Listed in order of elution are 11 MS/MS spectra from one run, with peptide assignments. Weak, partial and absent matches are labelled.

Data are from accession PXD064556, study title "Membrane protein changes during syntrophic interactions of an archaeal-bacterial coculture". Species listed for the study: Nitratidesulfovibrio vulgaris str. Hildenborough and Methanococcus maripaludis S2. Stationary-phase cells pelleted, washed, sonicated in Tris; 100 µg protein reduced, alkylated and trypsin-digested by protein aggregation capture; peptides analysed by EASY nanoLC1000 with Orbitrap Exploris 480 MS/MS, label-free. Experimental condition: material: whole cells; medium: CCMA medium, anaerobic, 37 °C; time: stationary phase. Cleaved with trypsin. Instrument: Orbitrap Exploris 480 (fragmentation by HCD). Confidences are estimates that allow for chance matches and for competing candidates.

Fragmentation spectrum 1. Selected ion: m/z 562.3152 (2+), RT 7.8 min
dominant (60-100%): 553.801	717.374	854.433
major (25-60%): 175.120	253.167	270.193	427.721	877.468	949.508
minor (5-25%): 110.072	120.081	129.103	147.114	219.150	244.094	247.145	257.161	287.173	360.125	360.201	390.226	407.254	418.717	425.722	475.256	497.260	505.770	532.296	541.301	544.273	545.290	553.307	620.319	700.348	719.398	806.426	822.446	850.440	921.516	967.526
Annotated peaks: 110.072 imm H | 175.120 y1 | 253.167 b2-NH3 | 257.161 y2-NH3 | 270.193 b2 | 360.201 b6(2+) | 390.226 b3-NH3 | 407.254 b3 | 418.717 y7-H2O(2+) | 425.722 b7(2+) | 427.721 y7(2+) | 475.256 b8(2+) | 497.260 y8-NH3(2+) | 505.770 y8(2+) | 553.307 p-H2O(2+) | 553.801 p-NH3(2+) | 620.319 y5 | 700.348 y6-NH3 | 717.374 y6 | 719.398 b6 | 822.446 a7 | 850.440 b7 | 854.433 y7 | 921.516 a8 | 949.508 b8
Sequence: LRHPSQMVR - confident, 99%

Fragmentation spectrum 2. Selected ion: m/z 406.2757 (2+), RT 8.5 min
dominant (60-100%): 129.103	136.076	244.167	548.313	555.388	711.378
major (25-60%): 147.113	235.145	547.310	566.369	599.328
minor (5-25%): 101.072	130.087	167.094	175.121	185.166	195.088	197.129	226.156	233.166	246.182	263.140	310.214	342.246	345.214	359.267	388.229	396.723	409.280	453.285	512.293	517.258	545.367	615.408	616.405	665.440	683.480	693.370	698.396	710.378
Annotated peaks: 129.103 y1-H2O | 130.087 y1-NH3 | 147.113 y1 | 226.156 b2 | 246.182 y2 | 359.267 y3 | 453.285 b4 | 566.369 b5 | 665.440 b6
Sequence: KPLNLVK - fairly confident, 90%

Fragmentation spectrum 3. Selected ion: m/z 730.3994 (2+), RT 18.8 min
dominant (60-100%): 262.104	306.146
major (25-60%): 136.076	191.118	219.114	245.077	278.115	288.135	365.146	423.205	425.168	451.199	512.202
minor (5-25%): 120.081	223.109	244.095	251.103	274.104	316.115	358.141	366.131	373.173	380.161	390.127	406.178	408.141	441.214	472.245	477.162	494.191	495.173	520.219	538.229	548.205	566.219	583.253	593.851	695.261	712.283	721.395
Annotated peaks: 274.104 b3 | 373.173 b4 | 472.245 b5 | 593.851 y11(2+) | 721.395 p-H2O(2+)
Sequence: SADVVVLSSEAARR - tentative, 60%

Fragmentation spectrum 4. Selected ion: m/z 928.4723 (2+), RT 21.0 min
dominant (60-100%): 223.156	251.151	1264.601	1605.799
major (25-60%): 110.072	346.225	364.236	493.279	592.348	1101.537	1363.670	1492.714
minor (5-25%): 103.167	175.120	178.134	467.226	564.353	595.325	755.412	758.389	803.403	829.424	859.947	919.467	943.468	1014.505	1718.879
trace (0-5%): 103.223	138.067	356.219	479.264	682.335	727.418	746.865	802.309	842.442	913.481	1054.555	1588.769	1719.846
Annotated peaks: 110.072 imm H | 175.120 y1 | 223.156 a2 | 251.151 b2 | 346.225 b3-H2O | 356.219 IIE internal | 364.236 b3 | 467.226 y3 | 493.279 b4 | 564.353 a5 | 592.348 b5 | 595.325 y4 | 682.335 y11(2+) | 727.418 a6 | 746.865 y12(2+) | 755.412 b6 | 758.389 y5 | 803.403 y13(2+) | 829.424 y6 | 842.442 b7 | 859.947 y14(2+) | 913.481 b8 | 919.467 p-H2O(2+) | 943.468 y7 | 1014.505 y8 | 1101.537 y9 | 1264.601 y10 | 1363.670 y11 | 1492.714 y12 | 1588.769 y13-NH3 | 1605.799 y13 | 1718.879 y14
Sequence: HIIEVYSANAYKYER - confident, 99%

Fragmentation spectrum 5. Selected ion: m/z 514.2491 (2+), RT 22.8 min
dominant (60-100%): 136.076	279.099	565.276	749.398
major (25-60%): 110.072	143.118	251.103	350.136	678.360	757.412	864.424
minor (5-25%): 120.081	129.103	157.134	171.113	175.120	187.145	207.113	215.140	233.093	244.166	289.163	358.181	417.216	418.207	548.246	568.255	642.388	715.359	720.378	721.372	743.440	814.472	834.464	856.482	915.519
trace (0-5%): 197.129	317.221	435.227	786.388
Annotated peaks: 120.081 imm F | 136.076 imm Y | 175.120 y1 | 251.103 a2 | 279.099 b2 | 289.163 y2 | 350.136 b3 | 418.207 y3 | 548.246 y4-NH3 | 565.276 y4 | 678.360 y5 | 749.398 y6 | 864.424 y7
Sequence: YDAIFENR - confident, 99%
Likely interfering peptide: GLVDEPVGIK [z=2] - 171.113 b2 | 317.221 y3 | 642.388 y6 | 757.412 y7 | 856.482 y8

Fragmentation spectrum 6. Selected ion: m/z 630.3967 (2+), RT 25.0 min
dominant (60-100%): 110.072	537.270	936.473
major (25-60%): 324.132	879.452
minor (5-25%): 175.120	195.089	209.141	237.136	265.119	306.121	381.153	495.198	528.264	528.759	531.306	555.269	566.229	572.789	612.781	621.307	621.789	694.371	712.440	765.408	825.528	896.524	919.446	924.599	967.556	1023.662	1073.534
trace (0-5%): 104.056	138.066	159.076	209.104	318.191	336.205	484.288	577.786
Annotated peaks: 110.072 imm H | 209.141 a2 | 237.136 b2 | 318.191 b3-H2O | 336.205 b3 | 712.440 y8 | 825.528 y9 | 924.599 y10 | 1023.662 y11
Sequence: HVVVIGAVALGPK - fairly confident, 90%
Likely interfering peptide: DAHGNAYGWLR [z=2] - 175.120 y1 | 324.132 b3 | 381.153 b4 | 495.198 b5 | 531.306 y4 | 694.371 y5 | 765.408 y6 | 879.452 y7 | 936.473 y8 | 1073.534 y9

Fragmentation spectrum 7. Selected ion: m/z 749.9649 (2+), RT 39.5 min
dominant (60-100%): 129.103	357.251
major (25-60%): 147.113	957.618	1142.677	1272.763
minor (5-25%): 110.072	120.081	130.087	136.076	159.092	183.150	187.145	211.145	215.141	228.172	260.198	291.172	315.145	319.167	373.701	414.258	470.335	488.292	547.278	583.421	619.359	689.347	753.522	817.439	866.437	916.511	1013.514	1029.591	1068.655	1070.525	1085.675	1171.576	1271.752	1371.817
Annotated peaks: 120.081 imm F | 129.103 y1-H2O | 130.087 y1-NH3 | 147.113 y1 | 159.092 imm W | 211.145 b2-NH3 | 228.172 b2 | 260.198 y2 | 315.145 WQ internal | 357.251 y3 | 373.701 b6(2+) | 470.335 y4 | 583.421 y5 | 753.522 y7 | 817.439 b7 | 916.511 b8 | 957.618 y9 | 1029.591 b9 | 1068.655 y10-NH3 | 1085.675 y10 | 1142.677 b10 | 1271.752 y11 | 1272.763 y11 iso1
Sequence: KVWQGFAVLLPLK - confident, 99%

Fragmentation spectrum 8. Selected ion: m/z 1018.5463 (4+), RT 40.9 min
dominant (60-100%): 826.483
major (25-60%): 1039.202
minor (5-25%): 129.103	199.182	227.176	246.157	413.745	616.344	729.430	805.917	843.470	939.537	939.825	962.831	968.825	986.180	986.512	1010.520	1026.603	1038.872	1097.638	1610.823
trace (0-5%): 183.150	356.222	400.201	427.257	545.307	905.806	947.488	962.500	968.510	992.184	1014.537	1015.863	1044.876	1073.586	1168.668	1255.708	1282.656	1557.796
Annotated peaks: 199.182 a2 | 227.176 b2 | 246.157 y2 | 356.222 b3 | 413.745 y8(2+) | 427.257 b4 | 545.307 y5 | 616.344 y6 | 729.430 y7 | 826.483 y8 | 843.470 b16(2+) | 905.806 b25(3+) | 992.184 b28(3+) | 1015.863 b29(3+) | 1026.603 y10 | 1044.876 b30(3+) | 1097.638 y11 | 1168.668 y12 | 1255.708 y13 | 1557.796 b30-H2O(2+)
Sequence: IIEAVGDRLGFASEKVFVNVHDFGNTSAASIPLALADAR - fairly confident, 90%

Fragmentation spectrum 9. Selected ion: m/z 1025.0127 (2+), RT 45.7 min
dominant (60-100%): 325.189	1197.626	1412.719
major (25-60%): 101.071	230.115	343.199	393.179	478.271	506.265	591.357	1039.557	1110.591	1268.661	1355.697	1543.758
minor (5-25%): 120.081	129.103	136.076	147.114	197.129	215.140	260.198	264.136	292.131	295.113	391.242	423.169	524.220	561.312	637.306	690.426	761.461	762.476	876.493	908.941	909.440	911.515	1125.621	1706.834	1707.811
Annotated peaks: 101.071 imm Q | 129.103 y1-H2O | 136.076 imm Y | 147.114 y1 | 197.129 b2-H2O | 215.140 b2 | 230.115 TQ internal | 260.198 y2 | 264.136 QY-CO internal | 292.131 QY internal | 295.113 YM internal | 325.189 b3-H2O | 343.199 b3 | 391.242 y3 | 393.179 TQY internal | 423.169 QYM internal | 478.271 y4 | 506.265 b4 | 524.220 TQYM internal | 591.357 y5 | 637.306 b5 | 690.426 y6 | 761.461 y7 | 876.493 y8 | 908.941 y17-H2O(2+) | 909.440 y17-NH3(2+) | 1039.557 y9 | 1110.591 y10 | 1197.626 y11 | 1268.661 y12 | 1355.697 y13 | 1412.719 y14 | 1543.758 y15 | 1706.834 y16
Sequence: ITQYMGSASAYDAVLSMIK - confident, 99%

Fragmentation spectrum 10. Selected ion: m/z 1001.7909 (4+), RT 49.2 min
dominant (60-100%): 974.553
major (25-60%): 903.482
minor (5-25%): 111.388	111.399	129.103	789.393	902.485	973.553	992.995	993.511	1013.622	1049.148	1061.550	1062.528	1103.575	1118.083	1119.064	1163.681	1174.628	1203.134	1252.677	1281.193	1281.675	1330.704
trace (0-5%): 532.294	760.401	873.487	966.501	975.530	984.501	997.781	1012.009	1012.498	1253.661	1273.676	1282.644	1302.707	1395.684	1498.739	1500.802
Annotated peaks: 129.103 y1-H2O | 532.294 y4 | 760.401 y6 | 789.393 b15-H2O(2+) | 873.487 y7 | 966.501 b9 | 1012.009 b19(2+) | 1061.550 b20(2+) | 1103.575 y9 | 1118.083 b21(2+) | 1174.628 b22(2+) | 1203.134 b23(2+) | 1252.677 b24(2+) | 1273.676 y11 | 1281.193 b25(2+) | 1330.704 y12 | 1500.802 y14
Sequence: MLVEHSGLVIDESNADRVGVLLGVGLGGLETIEVFHTK - fairly confident, 90%

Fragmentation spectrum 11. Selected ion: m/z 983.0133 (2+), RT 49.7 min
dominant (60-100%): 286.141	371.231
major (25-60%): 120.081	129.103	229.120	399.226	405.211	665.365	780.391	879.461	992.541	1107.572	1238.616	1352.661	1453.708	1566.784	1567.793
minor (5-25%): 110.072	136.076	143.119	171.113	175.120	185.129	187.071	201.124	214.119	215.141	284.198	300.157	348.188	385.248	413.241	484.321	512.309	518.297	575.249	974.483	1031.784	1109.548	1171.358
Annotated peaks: 120.081 imm F | 129.103 y1-H2O | 143.119 GI-CO internal | 171.113 GI internal | 187.071 EG internal | 201.124 a2 | 215.141 LT internal | 229.120 b2 | 284.198 GIL internal | 286.141 b3 | 300.157 EGI internal | 348.188 y4 | 371.231 a4 | 385.248 GILT internal | 399.226 b4 | 405.211 y5 | 413.241 EGIL internal | 512.309 b5 | 518.297 y6 | 665.365 y7 | 780.391 y8 | 879.461 y9 | 992.541 y10 | 1107.572 y11 | 1238.616 y12 | 1352.661 y13 | 1453.708 y14 | 1566.784 y15 | 1567.793 y15 iso1
Sequence: VEGILTNMDIVDFLGGGSK - confident, 99%